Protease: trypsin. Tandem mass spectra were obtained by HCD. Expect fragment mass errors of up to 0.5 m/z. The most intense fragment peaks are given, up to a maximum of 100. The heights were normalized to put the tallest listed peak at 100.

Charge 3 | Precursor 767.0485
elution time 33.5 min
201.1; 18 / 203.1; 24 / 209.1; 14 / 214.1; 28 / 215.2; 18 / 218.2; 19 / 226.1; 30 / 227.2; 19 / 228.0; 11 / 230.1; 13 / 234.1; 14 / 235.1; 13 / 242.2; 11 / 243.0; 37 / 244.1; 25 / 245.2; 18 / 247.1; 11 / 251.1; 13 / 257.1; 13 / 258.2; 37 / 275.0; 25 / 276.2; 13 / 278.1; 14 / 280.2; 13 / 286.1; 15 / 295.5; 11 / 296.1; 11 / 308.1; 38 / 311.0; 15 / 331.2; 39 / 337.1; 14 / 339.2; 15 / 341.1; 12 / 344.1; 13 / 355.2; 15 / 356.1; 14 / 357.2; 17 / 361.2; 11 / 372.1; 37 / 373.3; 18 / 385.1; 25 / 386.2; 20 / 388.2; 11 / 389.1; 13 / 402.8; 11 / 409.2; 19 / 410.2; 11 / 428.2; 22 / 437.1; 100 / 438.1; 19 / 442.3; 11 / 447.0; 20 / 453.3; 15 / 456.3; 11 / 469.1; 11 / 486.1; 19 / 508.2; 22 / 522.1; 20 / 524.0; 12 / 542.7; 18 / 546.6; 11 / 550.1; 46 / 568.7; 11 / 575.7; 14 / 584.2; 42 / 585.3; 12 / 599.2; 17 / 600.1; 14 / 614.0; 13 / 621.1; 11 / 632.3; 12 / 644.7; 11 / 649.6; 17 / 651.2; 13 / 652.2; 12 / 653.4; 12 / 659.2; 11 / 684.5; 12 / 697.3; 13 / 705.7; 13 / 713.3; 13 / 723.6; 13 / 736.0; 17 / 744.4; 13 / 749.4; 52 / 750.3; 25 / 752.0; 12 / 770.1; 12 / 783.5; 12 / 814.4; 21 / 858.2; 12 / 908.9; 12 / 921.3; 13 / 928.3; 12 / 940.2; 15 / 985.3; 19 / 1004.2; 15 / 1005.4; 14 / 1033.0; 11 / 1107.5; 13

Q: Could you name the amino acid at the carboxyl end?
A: Lysine, i.e. K.

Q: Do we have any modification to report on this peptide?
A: Yes, namely oxidation on M7.

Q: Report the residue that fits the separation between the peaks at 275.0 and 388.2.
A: Difference 113.2, in line with leucine or isoleucine (L/I) (residue mass 113.1).

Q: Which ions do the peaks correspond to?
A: 275.0 y2+ +QK, 388.2 y3+ +L, 584.2 y5+ +PV, 697.3 y6+ +I, 705.7 y12++, 1033.0 y17++, 372.1 b3+ +YAH, 243.0 b4++ +L, 308.1 b5++ +E, 744.4 b12++, 858.2 b14++ +DI, 344.1 a3+, 1004.2 b8+ or b17-H2O++, 585.3 y5+ M+1

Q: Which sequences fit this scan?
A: YAHLEQM(ox)DPKEEDIPVLQK [firm, 99%]

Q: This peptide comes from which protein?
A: Uncharacterized protein YpgR (ypgR, P54169), residues 224 to 242.

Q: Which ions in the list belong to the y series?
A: y2, y3, y5, y6, y12 and y17.

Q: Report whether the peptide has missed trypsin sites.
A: Yes, 1: after K10.